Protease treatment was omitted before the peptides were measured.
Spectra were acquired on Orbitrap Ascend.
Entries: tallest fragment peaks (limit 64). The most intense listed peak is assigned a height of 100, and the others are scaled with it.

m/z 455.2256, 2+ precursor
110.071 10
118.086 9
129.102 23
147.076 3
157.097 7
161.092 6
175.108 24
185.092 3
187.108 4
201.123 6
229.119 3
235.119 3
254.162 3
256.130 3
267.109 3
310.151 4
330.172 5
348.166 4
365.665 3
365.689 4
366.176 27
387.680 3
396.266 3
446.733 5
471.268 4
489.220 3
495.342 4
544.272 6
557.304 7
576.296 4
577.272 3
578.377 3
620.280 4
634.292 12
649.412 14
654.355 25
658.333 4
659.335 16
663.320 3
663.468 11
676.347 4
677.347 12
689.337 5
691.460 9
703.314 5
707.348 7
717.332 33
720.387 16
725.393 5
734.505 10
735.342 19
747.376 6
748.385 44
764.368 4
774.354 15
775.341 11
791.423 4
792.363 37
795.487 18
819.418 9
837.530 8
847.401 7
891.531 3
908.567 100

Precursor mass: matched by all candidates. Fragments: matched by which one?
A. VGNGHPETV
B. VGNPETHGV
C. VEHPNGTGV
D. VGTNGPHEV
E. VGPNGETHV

VEHPNGTGV (C). In terms of matched b and y ions, the counts are 3 for A, 5 for B, 9 for C, 4 for D and 3 for E.

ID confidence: firm
Assignments: 792.363: b8; 717.332: b7-H2O; 366.176: b3; 175.108: y2; 735.342: b7; 774.354: b8-H2O; 634.292: b6; 775.341: b8-NH3; 110.071: immonium H; 118.086: y1; 707.348: a7; 157.097: y2-H2O; 544.272: y6; 201.123: a2; 764.368: a8; 348.166: b3-H2O; 387.680: b8-H2O++; 663.320: y7-H2O; 229.119: b2; 577.272: b5